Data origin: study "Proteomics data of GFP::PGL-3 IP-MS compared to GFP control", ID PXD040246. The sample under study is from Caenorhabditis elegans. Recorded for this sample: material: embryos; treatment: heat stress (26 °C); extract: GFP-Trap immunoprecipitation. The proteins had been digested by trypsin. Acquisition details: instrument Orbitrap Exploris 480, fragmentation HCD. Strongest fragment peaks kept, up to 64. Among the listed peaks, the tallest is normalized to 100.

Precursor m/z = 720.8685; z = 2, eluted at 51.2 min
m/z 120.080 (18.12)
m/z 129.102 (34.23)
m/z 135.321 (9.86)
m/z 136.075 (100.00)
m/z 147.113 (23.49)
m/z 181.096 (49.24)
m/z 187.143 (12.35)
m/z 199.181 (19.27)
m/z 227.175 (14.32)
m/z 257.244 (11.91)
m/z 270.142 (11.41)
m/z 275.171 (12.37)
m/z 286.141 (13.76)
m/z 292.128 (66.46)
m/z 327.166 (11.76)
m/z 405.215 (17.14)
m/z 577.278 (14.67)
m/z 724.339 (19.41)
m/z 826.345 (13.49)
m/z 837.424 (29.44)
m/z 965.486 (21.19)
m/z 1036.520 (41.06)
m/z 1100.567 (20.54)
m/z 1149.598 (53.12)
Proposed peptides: {"YQLAQLFC(cam)AAGAK": 0.99}
Molecular formula: C65H101N17O18S
Monoisotopic mass: 1439.7231 Da
Precursor mass error: -0.5 ppm
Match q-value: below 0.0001
Protein's organism: Caenorhabditis elegans
Order not fixed by the main ion series: Y1-Q2, C8-A10, G11-A12
Labelled peaks:
ion	m/z
y1	147.113
y3	275.171
y6	577.278
y7	724.339
y8	837.424
y9	965.486
y10	1036.520
y11	1149.598
b2	292.128
b3	405.215
y1-H2O	129.102
imm F	120.080
imm Y	136.075